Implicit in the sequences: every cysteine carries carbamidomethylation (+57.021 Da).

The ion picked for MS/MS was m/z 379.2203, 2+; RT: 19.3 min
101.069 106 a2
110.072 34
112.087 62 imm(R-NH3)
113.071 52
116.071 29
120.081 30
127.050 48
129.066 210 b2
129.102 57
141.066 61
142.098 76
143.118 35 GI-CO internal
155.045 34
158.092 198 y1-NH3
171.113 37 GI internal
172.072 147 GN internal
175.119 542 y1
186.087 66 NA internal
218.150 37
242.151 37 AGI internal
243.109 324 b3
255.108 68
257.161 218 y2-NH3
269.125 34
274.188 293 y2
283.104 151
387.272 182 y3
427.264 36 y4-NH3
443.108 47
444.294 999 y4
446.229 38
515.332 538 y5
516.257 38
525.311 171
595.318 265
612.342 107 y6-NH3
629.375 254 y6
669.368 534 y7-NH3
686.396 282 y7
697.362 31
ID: AGNAGIVR
Confidence: 0.99
Calculated mass: 756.4242 Da
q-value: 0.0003
Source protein: Ig-like domain-containing protein (HMPREF9195_01375, A0AA87TGB8)
Location: 261-268
Order not shown by the fragments: none

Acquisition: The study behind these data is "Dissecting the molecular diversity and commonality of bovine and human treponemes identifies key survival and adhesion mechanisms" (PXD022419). Recorded for this sample: material: cell pellet. The sample was digested using trypsin. Instrument for these spectra: Q Exactive.